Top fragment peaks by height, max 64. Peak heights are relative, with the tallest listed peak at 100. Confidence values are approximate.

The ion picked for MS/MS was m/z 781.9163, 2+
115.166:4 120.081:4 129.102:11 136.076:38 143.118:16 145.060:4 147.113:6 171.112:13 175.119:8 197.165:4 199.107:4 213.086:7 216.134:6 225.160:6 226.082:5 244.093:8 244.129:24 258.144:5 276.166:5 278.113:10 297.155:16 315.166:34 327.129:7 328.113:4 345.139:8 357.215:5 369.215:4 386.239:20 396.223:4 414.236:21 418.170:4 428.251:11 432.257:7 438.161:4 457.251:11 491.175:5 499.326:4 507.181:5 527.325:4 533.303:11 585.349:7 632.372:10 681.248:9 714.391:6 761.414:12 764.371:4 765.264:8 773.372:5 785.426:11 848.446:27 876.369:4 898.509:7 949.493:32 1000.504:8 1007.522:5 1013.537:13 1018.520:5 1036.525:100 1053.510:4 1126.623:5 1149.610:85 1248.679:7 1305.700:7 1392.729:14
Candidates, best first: {"AVSGVISTSEVTGVTR": "good, 90%"}
Elemental formula: C65H115N19O25; Calculated mass: 1561.8312 Da; Precursor error: -8.4 ppm; Share of listed intensity explained: 64%; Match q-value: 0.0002; Protein match: Putative lipoprotein (PBR_1964, D8DWD4); Location: 213-228; Protein's organism: Segatella baroniae; Measured neutral mass: 1561.818 Da; Order not shown by the fragments: A1-V2, G13-V14
Fragment assignments: 143.118 a2, 145.060 int(SG), 171.112 b2, 175.119 y1, 244.129 int(VSG), 258.144 b3, 276.166 y2, 297.155 b4-H2O, 315.166 b4, 357.215 int(SGVI), 386.239 a5, 396.223 b5-H2O, 414.236 b5, 432.257 y4, 533.303 y5, 632.372 y6, 761.414 y7, 848.446 y8, 949.493 y9, 1018.520 y10-H2O, 1036.525 y10, 1149.610 y11, 1248.679 y12, 1305.700 y13, 1392.729 y14

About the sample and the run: organism=Segatella baroniae B14. Conditions of this sample: strain: B14; material: cells; medium: M2-B. Cleaved with trypsin. Acquired on Q Exactive HF with HCD.